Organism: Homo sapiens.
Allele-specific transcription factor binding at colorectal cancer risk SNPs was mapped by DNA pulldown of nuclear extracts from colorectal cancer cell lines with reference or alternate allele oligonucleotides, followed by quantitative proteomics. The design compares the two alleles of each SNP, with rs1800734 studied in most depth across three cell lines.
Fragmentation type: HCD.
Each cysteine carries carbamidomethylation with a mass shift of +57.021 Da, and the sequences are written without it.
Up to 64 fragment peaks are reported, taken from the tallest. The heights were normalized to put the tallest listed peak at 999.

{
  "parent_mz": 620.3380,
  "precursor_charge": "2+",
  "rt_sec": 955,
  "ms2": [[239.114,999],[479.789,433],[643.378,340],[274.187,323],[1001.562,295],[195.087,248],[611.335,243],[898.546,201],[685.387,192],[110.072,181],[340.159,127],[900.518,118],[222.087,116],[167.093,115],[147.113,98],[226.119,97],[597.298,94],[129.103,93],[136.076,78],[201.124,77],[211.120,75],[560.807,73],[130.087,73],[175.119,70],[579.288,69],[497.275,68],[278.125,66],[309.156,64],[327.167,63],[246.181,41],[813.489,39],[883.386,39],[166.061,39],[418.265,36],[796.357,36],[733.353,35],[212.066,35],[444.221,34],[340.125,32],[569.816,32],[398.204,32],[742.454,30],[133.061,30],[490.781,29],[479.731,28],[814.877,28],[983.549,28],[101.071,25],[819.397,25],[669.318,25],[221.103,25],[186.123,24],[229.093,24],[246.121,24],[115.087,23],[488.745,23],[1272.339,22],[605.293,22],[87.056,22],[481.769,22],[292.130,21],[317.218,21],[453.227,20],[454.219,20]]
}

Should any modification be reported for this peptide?
None to report.

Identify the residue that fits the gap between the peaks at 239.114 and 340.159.
The match is threonine (T): gap 101.045, residue mass 101.048.

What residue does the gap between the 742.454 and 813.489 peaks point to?
The separation is 71.035, consistent with alanine (A) at residue mass 71.037.

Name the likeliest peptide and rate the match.
THTSAVPQTAVK
Certainty: 99%
Close rivals: none

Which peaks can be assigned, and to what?
101.071 [Q immonium]; 110.072 [H immonium]; 129.103 [y1-H2O]; 130.087 [y1-NH3]; 147.113 [y1]; 211.120 [a2]; 221.103 [b2-H2O]; 226.119 [PQ internal]; 239.114 [b2]; 246.181 [y2]; 309.156 [PQT-H2O internal]; 317.218 [y3]; 327.167 [PQT internal]; 340.159 [b3]; 398.204 [PQTA internal]; 418.265 [y4]; 453.227 [b9-H2O++]; 488.745 [b10-H2O++]; 497.275 [PQTAV internal]; 560.807 [y11-H2O++]; 569.816 [y11++]; 579.288 [b6-H2O]; 597.298 [b6]; 611.335 [parent-H2O++]; 643.378 [y6]; 742.454 [y7]; 813.489 [y8]; 900.518 [y9]; 983.549 [y10-H2O]; 1001.562 [y10]

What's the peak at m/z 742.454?
It is y7 at m/z 742.454: the last 7 residues (VPQTAVK), charge 1+.

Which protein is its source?
Krueppel-like factor 5 (KLF5, Q13887), residues 265 to 276.